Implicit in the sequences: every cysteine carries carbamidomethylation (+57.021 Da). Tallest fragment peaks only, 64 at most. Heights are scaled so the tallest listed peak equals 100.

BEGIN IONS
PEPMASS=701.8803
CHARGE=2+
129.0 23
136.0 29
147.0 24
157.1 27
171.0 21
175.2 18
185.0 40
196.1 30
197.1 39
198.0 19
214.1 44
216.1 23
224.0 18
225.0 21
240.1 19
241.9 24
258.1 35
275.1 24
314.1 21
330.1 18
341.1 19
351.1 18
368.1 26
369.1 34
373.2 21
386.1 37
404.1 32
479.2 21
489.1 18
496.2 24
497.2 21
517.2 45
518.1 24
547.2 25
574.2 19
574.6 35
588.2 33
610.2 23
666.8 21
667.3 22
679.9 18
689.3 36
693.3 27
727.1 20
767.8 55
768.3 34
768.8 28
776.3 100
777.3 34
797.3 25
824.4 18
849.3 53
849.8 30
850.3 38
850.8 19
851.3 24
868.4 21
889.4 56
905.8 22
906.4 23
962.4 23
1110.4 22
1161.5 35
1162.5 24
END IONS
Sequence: QLGSQLSTALEQK (confidence 0.99)
Modified residues: none
Molecular formula: C59H103N17O22
Theoretical neutral mass: 1401.7464 Da
Bond coverage: 10 of 12
Protein: Methyl-accepting chemotaxis sensory transducer with GAF sensor (Tery_0715, Q118C6)
Position in protein: 595-607
Organism: Trichodesmium erythraeum
Measured neutral mass: 1401.746 Da
Fragment matches: {"147.0": "y1", "275.1": "y2", "404.1": "y3", "517.2": "y4", "588.2": "y5", "689.3": "y6", "776.3": "y7", "889.4": "y8", "1161.5": "y11", "241.9": "b2", "386.1": "b4", "129.0": "y1-H2O", "258.1": "y2-NH3", "224.0": "b2-H2O", "225.0": "b2-NH3", "368.1": "b4-H2O", "369.1": "b4-NH3", "496.2": "b5-H2O", "610.2": "b6-NH3", "797.3": "b8-H2O", "868.4": "b9-H2O", "1110.4": "b11-H2O", "214.1": "a2", "777.3": "y7 isotope", "1162.5": "y11 isotope"}

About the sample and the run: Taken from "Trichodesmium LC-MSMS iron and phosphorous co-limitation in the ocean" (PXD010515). The sample material stems from Trichodesmium erythraeum IMS101. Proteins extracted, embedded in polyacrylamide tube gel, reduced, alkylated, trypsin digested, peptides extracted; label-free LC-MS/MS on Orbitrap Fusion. Conditions of this sample: strain: IMS101. The protease here was trypsin. Data acquired on Orbitrap Fusion. Expect fragment mass errors of up to 0.5 m/z.